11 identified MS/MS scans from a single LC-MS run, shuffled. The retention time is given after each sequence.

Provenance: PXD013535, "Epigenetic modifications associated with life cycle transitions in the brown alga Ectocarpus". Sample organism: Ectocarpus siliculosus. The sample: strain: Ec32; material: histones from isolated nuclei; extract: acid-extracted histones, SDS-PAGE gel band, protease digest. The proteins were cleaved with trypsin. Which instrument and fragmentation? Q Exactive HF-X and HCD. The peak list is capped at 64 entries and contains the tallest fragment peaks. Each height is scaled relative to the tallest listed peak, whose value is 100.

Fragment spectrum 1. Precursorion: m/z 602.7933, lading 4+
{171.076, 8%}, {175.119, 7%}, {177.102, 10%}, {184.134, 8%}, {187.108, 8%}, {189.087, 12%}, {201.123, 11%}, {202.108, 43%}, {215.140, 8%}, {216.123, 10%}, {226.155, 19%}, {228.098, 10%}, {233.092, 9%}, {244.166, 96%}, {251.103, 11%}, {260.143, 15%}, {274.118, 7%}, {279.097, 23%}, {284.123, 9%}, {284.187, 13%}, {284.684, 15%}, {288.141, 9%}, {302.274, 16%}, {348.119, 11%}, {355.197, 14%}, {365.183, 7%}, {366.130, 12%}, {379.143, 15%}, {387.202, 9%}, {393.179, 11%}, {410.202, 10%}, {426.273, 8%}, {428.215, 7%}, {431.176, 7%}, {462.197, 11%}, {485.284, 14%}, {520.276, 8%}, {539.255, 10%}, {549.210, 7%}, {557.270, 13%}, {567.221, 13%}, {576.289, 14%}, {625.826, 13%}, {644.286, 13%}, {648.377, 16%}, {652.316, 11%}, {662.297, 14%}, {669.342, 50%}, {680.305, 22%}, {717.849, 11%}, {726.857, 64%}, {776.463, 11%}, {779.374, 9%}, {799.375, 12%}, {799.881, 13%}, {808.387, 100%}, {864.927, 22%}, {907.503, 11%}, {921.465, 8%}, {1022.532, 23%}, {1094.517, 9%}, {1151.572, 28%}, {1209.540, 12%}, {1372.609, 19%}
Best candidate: STGFC(+71.04)LIYDSVEDMKKFEPK
ID confidence: 0.90
Competing matches: none
Peak labels:
244.17	y_2
187.11	y_3(2+)
520.28	y_4
648.38	y_5
776.46	y_6
907.50	y_7
1022.53	y_8
1151.57	y_9
576.29	y_9(2+)
625.83	y_10(2+)
669.34	y_11(2+)
726.86	y_12(2+)
808.39	y_13(2+)
539.26	y_13(3+)
864.93	y_14(2+)
921.47	y_15(2+)
189.09	b_2
393.18	b_4
567.22	b_5
680.31	b_6
226.16	y_2-H2O
355.20	y_3-H2O
717.85	y_12-H2O(2+)
799.38	y_13-H2O(2+)
799.88	y_13-NH3(2+)
171.08	b_2-H2O
228.10	b_3-H2O
549.21	b_5-H2O
662.30	b_6-H2O
365.18	a_4
652.32	a_6
251.10	YD-CO internal
260.14	MK internal
279.10	YD internal
348.12	YDS-H2O internal
366.13	YDS internal
379.14	GFC(+71.04) internal
431.18	DSVE internal
Elution time: 79.0 minutes

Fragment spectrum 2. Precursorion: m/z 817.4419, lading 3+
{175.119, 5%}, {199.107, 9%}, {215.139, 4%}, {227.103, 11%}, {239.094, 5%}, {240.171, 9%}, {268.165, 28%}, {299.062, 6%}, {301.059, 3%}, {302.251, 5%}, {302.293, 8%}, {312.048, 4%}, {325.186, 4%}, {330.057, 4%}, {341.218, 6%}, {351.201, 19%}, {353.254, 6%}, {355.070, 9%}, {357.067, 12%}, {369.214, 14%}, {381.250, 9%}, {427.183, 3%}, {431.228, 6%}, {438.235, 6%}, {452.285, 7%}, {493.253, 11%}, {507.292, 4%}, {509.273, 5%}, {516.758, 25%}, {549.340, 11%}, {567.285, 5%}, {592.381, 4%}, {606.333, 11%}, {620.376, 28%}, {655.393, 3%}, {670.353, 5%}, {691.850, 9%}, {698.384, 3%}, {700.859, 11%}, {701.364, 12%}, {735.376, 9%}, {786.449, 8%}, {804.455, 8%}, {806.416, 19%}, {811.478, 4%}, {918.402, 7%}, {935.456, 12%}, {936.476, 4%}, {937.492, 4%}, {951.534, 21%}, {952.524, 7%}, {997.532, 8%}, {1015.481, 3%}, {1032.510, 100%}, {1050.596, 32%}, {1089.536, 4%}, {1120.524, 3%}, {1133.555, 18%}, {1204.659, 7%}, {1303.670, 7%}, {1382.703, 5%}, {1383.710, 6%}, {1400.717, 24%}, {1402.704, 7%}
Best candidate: APAPGLIPSFVPGLTPEAEIFNGR
ID confidence: 0.99
Competing matches: none
Peak labels:
175.12	y_1
493.25	y_4
606.33	y_5
735.38	y_6
806.42	y_7
935.46	y_8
1032.51	y_9
516.76	y_9(2+)
1133.56	y_10
567.29	y_10(2+)
1303.67	y_12
1400.72	y_13
700.86	y_13(2+)
507.29	b_6
620.38	b_7
804.46	b_9
951.53	b_10
1050.60	b_11
1204.66	b_13
1015.48	y_9-NH3
1382.70	y_13-H2O
691.85	y_13-H2O(2+)
786.45	b_9-H2O
592.38	a_7
199.11	TP internal
215.14	LT internal
227.10	PE internal
268.17	PGL internal
369.21	PGLT internal
381.25	PGLI internal
427.18	PEAE internal
431.23	PSFV internal
549.34	PAPGLI internal
701.36	y_13(2+) isotope
1383.71	y_13-H2O isotope
Elution time: 100.1 minutes

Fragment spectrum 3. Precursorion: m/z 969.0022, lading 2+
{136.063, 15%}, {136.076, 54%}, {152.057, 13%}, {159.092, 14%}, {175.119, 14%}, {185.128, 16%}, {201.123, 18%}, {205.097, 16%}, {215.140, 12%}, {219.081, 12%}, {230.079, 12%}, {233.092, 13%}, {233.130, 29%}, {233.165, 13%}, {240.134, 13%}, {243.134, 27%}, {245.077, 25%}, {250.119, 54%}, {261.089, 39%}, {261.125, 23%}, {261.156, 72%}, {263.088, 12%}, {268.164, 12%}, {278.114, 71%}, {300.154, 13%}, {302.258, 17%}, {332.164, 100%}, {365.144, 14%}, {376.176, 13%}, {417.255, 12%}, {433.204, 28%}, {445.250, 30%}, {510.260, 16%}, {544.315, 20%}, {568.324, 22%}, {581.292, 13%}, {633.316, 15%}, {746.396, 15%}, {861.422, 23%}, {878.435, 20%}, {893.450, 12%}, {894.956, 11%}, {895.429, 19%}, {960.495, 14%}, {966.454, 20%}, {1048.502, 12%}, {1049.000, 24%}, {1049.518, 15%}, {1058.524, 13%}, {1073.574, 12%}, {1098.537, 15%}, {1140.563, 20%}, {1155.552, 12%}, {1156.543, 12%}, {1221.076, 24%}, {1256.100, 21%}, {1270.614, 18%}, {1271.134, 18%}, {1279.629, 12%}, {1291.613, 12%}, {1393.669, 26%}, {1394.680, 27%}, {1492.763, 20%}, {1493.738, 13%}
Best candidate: LAM(+15.99)IVNDGTIEKLFLED
ID confidence: 0.99
Competing matches: none
Peak labels:
263.09	y_2
376.18	y_3
893.45	y_7
1279.63	y_11
1393.67	y_12
1492.76	y_13
185.13	b_2
332.16	b_3
445.25	b_4
544.32	b_5
245.08	y_2-H2O
746.40	y_6-H2O
268.16	b_3-CH4SO
1155.55	b_11-H2O
1156.54	b_11-NH3
417.26	a_4
960.50	parent-NH3(2+)
1394.68	y_12 isotope
Elution time: 92.7 minutes

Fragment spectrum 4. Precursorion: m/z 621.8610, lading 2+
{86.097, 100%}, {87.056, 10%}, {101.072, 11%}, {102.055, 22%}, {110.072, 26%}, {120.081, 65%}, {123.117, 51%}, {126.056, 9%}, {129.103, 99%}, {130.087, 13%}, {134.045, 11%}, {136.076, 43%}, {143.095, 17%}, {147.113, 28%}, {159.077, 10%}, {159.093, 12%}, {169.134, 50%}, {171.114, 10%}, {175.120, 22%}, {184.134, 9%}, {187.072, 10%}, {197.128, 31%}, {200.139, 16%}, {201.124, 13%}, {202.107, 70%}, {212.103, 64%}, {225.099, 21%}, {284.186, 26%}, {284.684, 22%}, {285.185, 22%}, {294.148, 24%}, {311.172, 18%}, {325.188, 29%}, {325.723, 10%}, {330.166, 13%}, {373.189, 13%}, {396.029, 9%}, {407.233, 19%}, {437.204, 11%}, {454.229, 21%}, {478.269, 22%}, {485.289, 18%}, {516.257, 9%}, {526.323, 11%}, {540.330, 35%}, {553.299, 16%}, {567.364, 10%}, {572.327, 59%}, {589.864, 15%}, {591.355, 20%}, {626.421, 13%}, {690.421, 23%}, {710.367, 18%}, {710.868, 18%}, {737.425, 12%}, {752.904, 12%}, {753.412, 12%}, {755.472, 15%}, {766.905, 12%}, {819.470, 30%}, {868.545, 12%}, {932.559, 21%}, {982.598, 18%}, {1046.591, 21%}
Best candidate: VPNLEVLALM(+15.99)K
ID confidence: 0.99
Competing matches: none
Peak labels:
147.11	y_1
294.15	y_2
407.23	y_3
478.27	y_4
591.36	y_5
690.42	y_6
819.47	y_7
932.56	y_8
1046.59	y_9
572.33	y_10(2+)
197.13	b_2
311.17	b_3
553.30	b_5
129.10	y_1-H2O
130.09	y_1-NH3
626.42	y_6-CH4SO
755.47	y_7-CH4SO
982.60	y_9-CH4SO
540.33	y_10-CH4SO(2+)
169.13	a_2
589.86	parent-CH4SO(2+)
325.19	PNL internal
454.23	PNLE internal
86.10	imm. L/I
87.06	imm. N
102.06	imm. E
Elution time: 69.4 minutes

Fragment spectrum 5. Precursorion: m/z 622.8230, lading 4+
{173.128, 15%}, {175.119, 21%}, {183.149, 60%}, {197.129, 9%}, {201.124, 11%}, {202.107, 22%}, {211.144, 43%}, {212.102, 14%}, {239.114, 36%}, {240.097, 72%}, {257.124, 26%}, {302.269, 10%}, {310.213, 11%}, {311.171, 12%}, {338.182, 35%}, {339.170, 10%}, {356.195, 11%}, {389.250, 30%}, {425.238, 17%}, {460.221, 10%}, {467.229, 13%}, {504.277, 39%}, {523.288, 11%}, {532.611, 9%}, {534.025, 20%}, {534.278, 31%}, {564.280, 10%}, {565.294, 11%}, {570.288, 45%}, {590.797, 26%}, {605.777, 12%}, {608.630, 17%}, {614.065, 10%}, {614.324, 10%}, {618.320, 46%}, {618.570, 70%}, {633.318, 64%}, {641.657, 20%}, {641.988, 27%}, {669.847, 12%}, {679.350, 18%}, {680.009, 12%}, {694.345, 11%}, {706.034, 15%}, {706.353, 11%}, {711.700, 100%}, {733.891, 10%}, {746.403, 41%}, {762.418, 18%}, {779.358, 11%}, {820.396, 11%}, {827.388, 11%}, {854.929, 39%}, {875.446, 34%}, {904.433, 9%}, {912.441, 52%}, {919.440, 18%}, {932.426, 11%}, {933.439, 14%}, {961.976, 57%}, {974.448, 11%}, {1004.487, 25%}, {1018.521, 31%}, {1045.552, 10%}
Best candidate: QQVPLVN(+0.98)DRFSAKEELEDLTR
ID confidence: 0.98
Competing matches: none
Peak labels:
175.12	y_1
389.25	y_3
504.28	y_4
633.32	y_5
746.40	y_6
875.45	y_7
1004.49	y_8
854.93	y_14(2+)
570.29	y_14(3+)
912.44	y_15(2+)
608.63	y_15(3+)
961.98	y_16(2+)
641.66	y_16(3+)
1018.52	y_17(2+)
679.35	y_17(3+)
711.70	y_18(3+)
534.03	y_18(4+)
257.12	b_2
356.20	b_3
239.11	b_2-H2O
240.10	b_2-NH3
338.18	b_3-H2O
339.17	b_3-NH3
762.42	b_7-H2O
669.85	b_12-H2O(2+)
733.89	b_13-H2O(2+)
618.32	parent-H2O(4+)
618.57	parent-NH3(4+)
183.15	PL-CO internal
197.13	VP internal
211.14	PL internal
310.21	VPL internal
425.24	PLVN(+0.98) internal
534.28	y_18(4+) isotope
641.99	y_16(3+) isotope
Elution time: 69.8 minutes

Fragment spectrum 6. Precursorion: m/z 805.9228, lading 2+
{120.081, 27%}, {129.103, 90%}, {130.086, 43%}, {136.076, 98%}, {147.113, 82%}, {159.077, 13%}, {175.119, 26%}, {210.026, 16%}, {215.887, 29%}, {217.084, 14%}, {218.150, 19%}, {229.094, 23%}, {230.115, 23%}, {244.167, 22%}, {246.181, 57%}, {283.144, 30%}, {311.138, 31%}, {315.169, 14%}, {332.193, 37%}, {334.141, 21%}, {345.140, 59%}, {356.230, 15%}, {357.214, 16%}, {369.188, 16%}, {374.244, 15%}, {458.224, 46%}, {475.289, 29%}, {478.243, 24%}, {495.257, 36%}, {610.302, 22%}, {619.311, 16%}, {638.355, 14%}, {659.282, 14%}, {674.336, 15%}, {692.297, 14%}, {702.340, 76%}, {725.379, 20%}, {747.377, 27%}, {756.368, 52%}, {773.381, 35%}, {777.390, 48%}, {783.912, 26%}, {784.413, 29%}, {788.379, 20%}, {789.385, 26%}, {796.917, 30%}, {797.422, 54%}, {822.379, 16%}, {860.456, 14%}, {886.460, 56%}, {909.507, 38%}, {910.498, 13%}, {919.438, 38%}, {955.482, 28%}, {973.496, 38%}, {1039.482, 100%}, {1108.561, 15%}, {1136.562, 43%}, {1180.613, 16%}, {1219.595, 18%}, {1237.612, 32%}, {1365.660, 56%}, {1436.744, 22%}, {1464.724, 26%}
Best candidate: TRDTLDALSYTQVK
ID confidence: 0.99
Competing matches: none
Peak labels:
147.11	y_1
246.18	y_2
374.24	y_3
475.29	y_4
638.36	y_5
725.38	y_6
909.51	y_8
702.34	b_6
773.38	b_7
886.46	b_8
973.50	b_9
1136.56	b_10
1237.61	b_11
619.31	b_11(2+)
1365.66	b_12
1464.72	b_13
129.10	y_1-H2O
130.09	y_1-NH3
356.23	y_3-H2O
357.21	y_3-NH3
955.48	b_9-H2O
478.24	b_9-H2O(2+)
1219.60	b_11-H2O
610.30	b_11-H2O(2+)
674.34	b_12-H2O(2+)
1108.56	a_10
1436.74	a_13
796.92	parent-H2O(2+)
797.42	parent-NH3(2+)
217.08	DT internal
230.12	TQ internal
136.08	imm. Y
Elution time: 50.1 minutes

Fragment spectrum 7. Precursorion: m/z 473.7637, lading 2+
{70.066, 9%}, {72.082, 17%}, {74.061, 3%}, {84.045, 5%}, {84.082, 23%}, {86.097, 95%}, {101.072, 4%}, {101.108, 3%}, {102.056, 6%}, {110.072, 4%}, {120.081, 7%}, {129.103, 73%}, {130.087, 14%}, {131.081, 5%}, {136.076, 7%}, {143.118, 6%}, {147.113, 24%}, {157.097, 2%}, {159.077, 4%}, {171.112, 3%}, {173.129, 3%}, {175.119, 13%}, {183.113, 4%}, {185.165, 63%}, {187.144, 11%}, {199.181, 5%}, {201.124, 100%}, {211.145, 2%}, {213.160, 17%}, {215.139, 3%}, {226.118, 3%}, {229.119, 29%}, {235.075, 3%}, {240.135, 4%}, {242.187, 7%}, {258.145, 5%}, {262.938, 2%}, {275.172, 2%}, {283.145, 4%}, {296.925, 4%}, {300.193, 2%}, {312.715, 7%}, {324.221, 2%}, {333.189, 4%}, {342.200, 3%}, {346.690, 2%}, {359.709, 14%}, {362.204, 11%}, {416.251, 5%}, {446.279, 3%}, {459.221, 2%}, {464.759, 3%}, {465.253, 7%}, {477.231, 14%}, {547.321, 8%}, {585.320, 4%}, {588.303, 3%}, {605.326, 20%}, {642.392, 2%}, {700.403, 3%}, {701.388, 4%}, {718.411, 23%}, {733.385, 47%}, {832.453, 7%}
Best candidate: DILKDSQK
ID confidence: 0.99
Competing matches: none
Peak labels:
147.11	y_1
275.17	y_2
362.20	y_3
477.23	y_4
605.33	y_5
718.41	y_6
359.71	y_6(2+)
416.25	y_7(2+)
229.12	b_2
342.20	b_3
585.32	b_5
129.10	y_1-H2O
130.09	y_1-NH3
258.15	y_2-NH3
459.22	y_4-H2O
588.30	y_5-NH3
700.40	y_6-H2O
701.39	y_6-NH3
201.12	a_2
464.76	parent-H2O(2+)
465.25	parent-NH3(2+)
242.19	LK internal
84.05	imm. Q-NH3
84.08	imm. K-NH3
86.10	imm. L/I
101.07	imm. Q
101.11	imm. K
Elution time: 33.0 minutes

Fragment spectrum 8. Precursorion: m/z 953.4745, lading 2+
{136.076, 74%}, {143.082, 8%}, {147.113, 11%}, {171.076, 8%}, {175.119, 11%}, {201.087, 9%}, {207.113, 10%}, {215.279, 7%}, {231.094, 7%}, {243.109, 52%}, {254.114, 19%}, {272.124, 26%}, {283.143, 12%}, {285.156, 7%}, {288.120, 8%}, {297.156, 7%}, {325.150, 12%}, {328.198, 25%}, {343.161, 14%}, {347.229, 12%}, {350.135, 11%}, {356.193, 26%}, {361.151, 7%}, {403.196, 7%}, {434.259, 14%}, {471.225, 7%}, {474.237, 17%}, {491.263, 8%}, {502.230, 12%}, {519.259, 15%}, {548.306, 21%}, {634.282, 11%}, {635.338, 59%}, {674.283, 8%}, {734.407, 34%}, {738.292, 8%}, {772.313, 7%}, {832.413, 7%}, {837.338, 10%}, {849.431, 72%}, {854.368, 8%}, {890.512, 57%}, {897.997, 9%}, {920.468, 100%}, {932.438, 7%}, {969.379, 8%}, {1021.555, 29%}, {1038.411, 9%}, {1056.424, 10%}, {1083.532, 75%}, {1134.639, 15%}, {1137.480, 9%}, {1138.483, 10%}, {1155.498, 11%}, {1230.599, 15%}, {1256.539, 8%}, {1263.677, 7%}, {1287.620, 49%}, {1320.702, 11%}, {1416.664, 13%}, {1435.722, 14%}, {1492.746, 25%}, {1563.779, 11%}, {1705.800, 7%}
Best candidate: EAAAAGN(+0.98)GEIMPATSLFVR
ID confidence: 0.99
Competing matches: none
Peak labels:
175.12	y_1
890.51	y_8
1021.56	y_9
1134.64	y_10
1263.68	y_11
1320.70	y_12
1435.72	y_13
1492.75	y_14
1563.78	y_15
201.09	b_2
272.12	b_3
343.16	b_4
471.23	b_6
772.31	b_9
254.11	b_3-H2O
325.15	b_4-H2O
285.16	AAAA internal
Elution time: 79.9 minutes

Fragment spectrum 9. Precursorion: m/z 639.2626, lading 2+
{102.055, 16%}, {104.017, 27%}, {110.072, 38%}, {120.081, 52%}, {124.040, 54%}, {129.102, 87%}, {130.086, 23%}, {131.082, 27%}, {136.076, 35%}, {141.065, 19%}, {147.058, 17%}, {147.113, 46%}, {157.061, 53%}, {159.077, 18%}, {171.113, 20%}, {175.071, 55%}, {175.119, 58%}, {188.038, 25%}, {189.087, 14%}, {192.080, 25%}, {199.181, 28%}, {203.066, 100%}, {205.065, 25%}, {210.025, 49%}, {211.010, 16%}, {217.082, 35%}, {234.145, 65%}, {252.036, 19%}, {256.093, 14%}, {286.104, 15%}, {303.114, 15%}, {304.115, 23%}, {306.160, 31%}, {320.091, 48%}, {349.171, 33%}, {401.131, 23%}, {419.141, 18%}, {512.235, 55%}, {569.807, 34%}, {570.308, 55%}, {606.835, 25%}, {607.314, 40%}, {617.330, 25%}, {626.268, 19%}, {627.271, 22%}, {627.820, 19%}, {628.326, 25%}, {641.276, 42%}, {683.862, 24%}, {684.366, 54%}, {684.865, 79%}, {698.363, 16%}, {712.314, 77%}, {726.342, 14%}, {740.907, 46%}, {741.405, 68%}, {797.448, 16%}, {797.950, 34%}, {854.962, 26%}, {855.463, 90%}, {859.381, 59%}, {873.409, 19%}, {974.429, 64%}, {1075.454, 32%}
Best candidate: SDTDFAEYDSK
ID confidence: 0.99
Competing matches: none
Peak labels:
147.11	y_1
234.15	y_2
349.17	y_3
512.24	y_4
641.28	y_5
712.31	y_6
859.38	y_7
1075.45	y_9
203.07	b_2
304.12	b_3
419.14	b_4
129.10	y_1-H2O
130.09	y_1-NH3
286.10	b_3-H2O
401.13	b_4-H2O
175.07	a_2
102.06	imm. E
120.08	imm. F
136.08	imm. Y
Elution time: 40.4 minutes

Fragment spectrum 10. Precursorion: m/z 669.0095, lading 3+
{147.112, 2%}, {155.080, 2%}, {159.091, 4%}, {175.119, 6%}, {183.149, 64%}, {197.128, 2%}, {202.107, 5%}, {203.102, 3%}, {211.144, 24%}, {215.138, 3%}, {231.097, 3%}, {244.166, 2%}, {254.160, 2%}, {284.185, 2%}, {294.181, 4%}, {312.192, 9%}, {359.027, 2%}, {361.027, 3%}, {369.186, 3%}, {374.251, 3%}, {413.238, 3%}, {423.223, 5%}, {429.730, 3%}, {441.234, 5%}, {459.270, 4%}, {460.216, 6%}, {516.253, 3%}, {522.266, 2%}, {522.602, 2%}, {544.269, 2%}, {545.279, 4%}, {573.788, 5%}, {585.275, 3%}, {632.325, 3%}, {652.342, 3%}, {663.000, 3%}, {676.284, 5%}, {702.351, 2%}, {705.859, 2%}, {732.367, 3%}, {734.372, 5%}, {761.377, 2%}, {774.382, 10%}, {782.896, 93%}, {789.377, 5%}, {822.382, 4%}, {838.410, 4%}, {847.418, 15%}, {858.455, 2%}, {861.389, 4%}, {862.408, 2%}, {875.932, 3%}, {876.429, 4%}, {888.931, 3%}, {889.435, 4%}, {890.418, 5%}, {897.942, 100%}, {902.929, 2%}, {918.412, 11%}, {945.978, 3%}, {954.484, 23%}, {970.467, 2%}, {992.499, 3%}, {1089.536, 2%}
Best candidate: PITEPGFYLERNEVQGR
ID confidence: 0.99
Competing matches: none
Peak labels:
175.12	y_1
459.27	y_4
702.35	y_6
858.46	y_7
429.73	y_7(2+)
632.33	y_10(2+)
705.86	y_11(2+)
734.37	y_12(2+)
782.90	y_13(2+)
847.42	y_14(2+)
897.94	y_15(2+)
954.48	y_16(2+)
211.14	b_2
312.19	b_3
441.23	b_4
652.34	b_11(2+)
970.47	y_8-NH3
774.38	y_13-NH3(2+)
838.41	y_14-H2O(2+)
888.93	y_15-H2O(2+)
889.44	y_15-NH3(2+)
945.98	y_16-NH3(2+)
294.18	b_3-H2O
423.22	b_4-H2O
183.15	a_2
413.24	a_4
663.00	parent-H2O(3+)
155.08	PG internal
197.13	IT-H2O internal
203.10	TE-CO internal
215.14	IT internal
231.10	TE internal
Elution time: 55.0 minutes

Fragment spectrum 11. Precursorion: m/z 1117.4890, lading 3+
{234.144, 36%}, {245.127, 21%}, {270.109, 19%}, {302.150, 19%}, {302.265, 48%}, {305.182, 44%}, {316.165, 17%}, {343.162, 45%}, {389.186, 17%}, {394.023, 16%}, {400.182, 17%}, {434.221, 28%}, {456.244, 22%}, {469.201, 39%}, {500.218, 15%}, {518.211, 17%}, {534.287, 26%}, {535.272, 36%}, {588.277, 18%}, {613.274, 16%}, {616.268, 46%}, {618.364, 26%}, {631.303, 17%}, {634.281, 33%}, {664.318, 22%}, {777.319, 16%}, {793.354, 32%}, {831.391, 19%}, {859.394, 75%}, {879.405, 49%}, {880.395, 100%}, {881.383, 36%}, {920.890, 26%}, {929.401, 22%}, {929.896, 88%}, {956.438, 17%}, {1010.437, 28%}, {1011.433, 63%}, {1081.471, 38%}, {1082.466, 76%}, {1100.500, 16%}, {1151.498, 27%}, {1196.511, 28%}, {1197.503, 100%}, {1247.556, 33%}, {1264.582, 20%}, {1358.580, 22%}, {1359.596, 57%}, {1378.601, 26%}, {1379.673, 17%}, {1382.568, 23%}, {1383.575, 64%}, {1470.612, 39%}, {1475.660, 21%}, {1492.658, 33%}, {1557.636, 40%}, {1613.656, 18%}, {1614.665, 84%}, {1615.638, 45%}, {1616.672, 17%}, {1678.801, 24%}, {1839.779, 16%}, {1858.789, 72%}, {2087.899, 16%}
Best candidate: NVEGSFPGDFTLGGNPFGSSWDAMSEETQ(+0.98)ASK
ID confidence: 0.99
Competing matches: none
Peak labels:
234.14	y_2
305.18	y_3
434.22	y_4
535.27	y_5
664.32	y_6
793.35	y_7
880.40	y_8
1011.43	y_9
1082.47	y_10
1197.50	y_11
1383.58	y_12
1470.61	y_13
1557.64	y_14
1614.67	y_15
881.38	y_16(2+)
1858.79	y_17
929.90	y_17(2+)
1100.50	y_21(2+)
343.16	b_3
400.18	b_4
634.28	b_6
1151.50	b_11
1264.58	b_12
1378.60	b_14
1492.66	b_15
920.89	y_17-H2O(2+)
469.20	b_5-H2O
616.27	b_6-H2O
1247.56	b_12-NH3
1475.66	b_15-NH3
245.13	FP internal
270.11	PGD internal
302.15	FPG internal
Elution time: 97.7 minutes